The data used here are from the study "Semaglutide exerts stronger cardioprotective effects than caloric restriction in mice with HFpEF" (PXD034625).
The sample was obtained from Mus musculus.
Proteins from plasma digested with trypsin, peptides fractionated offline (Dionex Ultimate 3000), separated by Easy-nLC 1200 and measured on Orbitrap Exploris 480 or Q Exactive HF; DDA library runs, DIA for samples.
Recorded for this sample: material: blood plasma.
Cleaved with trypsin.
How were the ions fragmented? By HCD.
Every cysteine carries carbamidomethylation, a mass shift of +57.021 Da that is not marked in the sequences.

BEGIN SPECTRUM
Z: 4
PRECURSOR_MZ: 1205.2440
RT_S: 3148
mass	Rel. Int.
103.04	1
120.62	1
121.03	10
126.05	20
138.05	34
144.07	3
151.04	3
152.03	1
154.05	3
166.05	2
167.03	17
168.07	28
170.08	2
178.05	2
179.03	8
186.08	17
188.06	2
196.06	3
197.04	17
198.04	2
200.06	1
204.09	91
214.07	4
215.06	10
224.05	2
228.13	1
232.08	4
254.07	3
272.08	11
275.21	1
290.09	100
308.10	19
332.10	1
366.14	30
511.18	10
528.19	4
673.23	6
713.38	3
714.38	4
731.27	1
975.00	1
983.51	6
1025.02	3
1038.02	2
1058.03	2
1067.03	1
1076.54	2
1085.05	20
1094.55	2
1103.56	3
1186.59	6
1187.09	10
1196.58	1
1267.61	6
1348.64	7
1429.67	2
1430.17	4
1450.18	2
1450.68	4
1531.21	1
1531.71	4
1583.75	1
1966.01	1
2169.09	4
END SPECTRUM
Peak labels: no assignments
Leading candidate: no confident match